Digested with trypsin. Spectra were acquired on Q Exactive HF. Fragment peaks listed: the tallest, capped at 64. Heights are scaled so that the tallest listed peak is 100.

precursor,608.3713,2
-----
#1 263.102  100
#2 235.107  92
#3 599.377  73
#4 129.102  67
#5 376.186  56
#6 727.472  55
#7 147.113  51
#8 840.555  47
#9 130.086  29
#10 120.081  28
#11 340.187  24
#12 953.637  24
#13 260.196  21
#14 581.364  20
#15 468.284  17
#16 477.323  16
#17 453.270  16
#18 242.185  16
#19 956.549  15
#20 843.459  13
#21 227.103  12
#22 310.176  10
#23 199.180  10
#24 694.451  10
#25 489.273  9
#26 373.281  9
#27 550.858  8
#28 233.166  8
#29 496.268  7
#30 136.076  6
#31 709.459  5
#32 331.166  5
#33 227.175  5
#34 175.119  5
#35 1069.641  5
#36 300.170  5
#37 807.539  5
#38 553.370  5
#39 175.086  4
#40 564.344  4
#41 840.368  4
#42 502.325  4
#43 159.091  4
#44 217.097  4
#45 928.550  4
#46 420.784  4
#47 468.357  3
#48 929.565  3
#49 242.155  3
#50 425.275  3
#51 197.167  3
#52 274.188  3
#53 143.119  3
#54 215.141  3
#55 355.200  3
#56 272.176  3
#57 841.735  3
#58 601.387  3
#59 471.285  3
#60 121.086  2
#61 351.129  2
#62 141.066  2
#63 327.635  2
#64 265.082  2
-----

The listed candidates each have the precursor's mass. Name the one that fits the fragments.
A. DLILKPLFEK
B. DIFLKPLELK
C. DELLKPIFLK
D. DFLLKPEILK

Select D (DFLLKPEILK). b and y ions matched in the spectrum: 3 for A, 12 for B, 6 for C and 16 for D.

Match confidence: confident, 99%
Interpreted peaks: {"immonium F": 120.081, "y1-H2O": 129.102, "y1-NH3": 130.086, "y1": 147.113, "int. LL-CO": 199.180, "int. PE": 227.103, "int. LL": 227.175, "a2": 235.107, "y2-H2O": 242.185, "y2": 260.196, "b2": 263.102, "int. PEI": 340.187, "int. KPE": 355.200, "y3": 373.281, "b3": 376.186, "y7^2": 420.784, "int. PEIL": 453.270, "int. LKPE": 468.284, "y8^2": 477.323, "b4": 489.273, "y4": 502.325, "y9^2": 550.858, "y5-H2O": 581.364, "y5": 599.377, "y6-H2O": 709.459, "y6": 727.472, "y7": 840.555, "b7": 843.459, "a8": 928.550, "y8": 953.637, "b8": 956.549}